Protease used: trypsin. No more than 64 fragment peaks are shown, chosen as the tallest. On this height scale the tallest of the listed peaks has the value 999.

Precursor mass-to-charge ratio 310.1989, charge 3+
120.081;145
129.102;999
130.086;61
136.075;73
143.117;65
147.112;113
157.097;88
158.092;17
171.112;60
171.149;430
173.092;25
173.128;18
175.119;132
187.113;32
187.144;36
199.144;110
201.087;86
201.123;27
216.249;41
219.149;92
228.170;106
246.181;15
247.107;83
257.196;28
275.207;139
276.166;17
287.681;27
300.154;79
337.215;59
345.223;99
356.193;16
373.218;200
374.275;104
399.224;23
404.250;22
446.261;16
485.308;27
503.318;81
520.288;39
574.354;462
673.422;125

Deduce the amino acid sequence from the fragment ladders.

Precursor at m/z 310.1989 and 3+, hence neutral mass 927.575 Da.

y series, read from the C-terminus, beginning at water plus a proton (19.018):
y1 147.112: +128.094 = K
y2 275.207: +128.095 = K
y3 374.275: +99.068 = V
y4 503.318: +129.043 = E
y5 574.354: +71.036 = A
y6 673.422: +99.068 = V
From the end of the y ladder to the whole peptide (MH+): 255.16 = a mass that would fit R + V

Sequence with mass gaps: [255.16 Da]VAEVKK.

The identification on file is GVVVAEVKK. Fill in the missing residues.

255.16 = GVV (calculated 255.158)
The peptide's calculated mass is 927.575 Da.

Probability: 99%
Peak labels: 147.112 (y1) | 275.207 (y2) | 374.275 (y3) | 503.318 (y4) | 574.354 (y5) | 287.681 (y5^2) | 673.422 (y6) | 337.215 (y6^2) | 157.097 (b2) | 130.086 (y1-NH3) | 257.196 (y2-H2O) | 485.308 (y4-H2O) | 129.102 (a2) | 228.170 (a3) | 143.117 (internal VA-CO) | 171.112 (internal VA) | 171.149 (internal VV-CO) | 173.092 (internal AE-CO) | 199.144 (internal VV) | 201.087 (internal AE) | 300.154 (internal VAE) | 399.224 (internal VVAE)